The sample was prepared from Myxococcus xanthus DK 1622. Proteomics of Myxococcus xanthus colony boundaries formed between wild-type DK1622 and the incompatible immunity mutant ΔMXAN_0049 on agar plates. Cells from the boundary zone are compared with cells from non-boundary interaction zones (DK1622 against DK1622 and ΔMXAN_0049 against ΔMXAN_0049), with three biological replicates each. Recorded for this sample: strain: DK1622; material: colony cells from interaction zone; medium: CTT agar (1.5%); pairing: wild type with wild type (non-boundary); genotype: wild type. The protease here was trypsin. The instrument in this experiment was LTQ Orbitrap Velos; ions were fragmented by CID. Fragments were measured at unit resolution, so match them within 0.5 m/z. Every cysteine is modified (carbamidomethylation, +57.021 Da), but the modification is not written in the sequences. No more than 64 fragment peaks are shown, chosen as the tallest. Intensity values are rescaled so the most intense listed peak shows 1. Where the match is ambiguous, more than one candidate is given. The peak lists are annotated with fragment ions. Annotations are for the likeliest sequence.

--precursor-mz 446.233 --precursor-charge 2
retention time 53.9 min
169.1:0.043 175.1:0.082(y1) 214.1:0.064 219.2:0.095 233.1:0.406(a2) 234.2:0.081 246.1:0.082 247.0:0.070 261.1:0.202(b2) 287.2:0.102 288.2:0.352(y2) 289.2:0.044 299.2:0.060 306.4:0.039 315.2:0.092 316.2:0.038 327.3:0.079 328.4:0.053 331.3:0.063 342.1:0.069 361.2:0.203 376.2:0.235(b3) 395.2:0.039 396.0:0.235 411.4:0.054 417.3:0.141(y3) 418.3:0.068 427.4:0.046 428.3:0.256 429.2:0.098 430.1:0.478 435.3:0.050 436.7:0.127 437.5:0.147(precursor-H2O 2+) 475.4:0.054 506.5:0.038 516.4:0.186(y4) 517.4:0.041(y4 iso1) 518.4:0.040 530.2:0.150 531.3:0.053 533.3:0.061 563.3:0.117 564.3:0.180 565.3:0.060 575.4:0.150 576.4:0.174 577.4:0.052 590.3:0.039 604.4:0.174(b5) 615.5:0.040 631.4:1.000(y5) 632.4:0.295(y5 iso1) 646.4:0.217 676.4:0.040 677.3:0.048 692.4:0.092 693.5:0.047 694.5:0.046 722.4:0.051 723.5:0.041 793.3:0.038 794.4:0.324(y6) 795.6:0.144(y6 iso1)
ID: PYDVELR (0.99)
Modifications: none
Share of listed intensity explained: 45%
Measured neutral mass: 890.451 Da
Order taken from the database: none